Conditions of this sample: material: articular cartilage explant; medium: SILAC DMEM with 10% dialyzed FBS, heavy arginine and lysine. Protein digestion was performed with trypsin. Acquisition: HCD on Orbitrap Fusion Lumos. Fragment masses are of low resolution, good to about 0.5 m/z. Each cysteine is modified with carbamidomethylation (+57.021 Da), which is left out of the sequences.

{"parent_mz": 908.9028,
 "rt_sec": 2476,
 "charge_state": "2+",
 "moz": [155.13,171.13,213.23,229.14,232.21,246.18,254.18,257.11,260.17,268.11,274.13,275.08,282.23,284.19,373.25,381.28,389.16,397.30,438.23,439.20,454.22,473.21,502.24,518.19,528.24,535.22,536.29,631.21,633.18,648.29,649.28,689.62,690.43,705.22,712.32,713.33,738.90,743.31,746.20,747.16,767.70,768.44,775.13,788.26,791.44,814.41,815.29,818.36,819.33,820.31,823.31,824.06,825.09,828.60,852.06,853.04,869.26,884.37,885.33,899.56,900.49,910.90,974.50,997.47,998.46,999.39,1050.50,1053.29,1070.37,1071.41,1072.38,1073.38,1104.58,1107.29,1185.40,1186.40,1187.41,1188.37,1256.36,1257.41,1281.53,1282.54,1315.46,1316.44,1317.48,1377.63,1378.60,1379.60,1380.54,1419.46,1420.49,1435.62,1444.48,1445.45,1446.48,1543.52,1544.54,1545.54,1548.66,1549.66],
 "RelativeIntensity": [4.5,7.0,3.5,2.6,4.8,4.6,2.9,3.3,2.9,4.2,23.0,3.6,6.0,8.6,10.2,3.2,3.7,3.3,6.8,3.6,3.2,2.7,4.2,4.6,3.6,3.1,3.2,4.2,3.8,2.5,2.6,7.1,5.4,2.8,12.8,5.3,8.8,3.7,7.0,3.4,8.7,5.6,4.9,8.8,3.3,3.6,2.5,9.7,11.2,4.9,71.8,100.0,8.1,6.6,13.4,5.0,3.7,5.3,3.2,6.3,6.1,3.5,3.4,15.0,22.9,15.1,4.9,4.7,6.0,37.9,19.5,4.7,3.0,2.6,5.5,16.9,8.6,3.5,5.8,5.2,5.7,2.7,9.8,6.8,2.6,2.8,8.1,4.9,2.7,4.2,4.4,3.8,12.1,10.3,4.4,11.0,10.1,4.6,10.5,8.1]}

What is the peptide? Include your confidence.
ICVEEDPCACESIVK[Label:13C(6)15N(2)]
Posterior probability: 0.99

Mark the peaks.
155.13 -> y1; 254.18 -> y2; 274.13 -> b2; 373.25 -> b3; 454.22 -> y4; 502.24 -> b4; 536.29 -> y9++; 631.21 -> b5; 743.31 -> y6; 746.20 -> b6; 747.16 -> b6 isotope; 814.41 -> y7; 974.50 -> y8; 1071.41 -> y9; 1072.38 -> y9 isotope; 1186.40 -> y10; 1187.41 -> y10 isotope; 1315.46 -> y11; 1316.44 -> y11 isotope; 1444.48 -> y12; 1445.45 -> y12 isotope; 1543.52 -> y13; 1544.54 -> y13 isotope

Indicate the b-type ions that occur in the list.
b2, b3, b4, b5 and b6.